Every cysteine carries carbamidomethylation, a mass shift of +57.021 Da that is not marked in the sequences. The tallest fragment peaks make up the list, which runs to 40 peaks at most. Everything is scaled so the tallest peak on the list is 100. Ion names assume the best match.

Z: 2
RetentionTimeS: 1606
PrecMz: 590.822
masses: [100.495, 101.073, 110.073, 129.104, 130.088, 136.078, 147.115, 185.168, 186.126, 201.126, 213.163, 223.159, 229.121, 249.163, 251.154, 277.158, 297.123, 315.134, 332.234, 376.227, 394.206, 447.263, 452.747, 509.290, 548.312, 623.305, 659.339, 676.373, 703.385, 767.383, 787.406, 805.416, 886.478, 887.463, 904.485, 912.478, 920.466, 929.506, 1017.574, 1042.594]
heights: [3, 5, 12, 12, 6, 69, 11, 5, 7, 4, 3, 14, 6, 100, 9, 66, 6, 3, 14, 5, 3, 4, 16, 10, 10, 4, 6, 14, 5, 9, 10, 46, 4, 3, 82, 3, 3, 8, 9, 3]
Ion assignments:
immonium Q: 101.073
y1-18: 129.104
y1-17: 130.088
immonium Y: 136.078
y1: 147.115
internal-LV-28: 185.168
internal-GK: 186.126
internal-VE-28: 201.126
internal-LV: 213.163
internal-VE: 229.121
a2: 249.163
b2: 277.158
y3: 332.234
b3: 376.227
y7-18(2+): 394.206
y4: 447.263
y8(2+): 452.747
y9(2+): 509.290
y5: 548.312
y6-17: 659.339
y6: 676.373
y7-18: 787.406
y7: 805.416
y8-18: 886.478
y8-17: 887.463
y8: 904.485
y9: 1017.574
Proposed peptide: YLVEQTDGKK (near certain)
Intensity explained: 86%

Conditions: Peptides were generated by digestion with trypsin. The mass spectrometer used was Q Exactive HF-X, with HCD as the fragmentation method.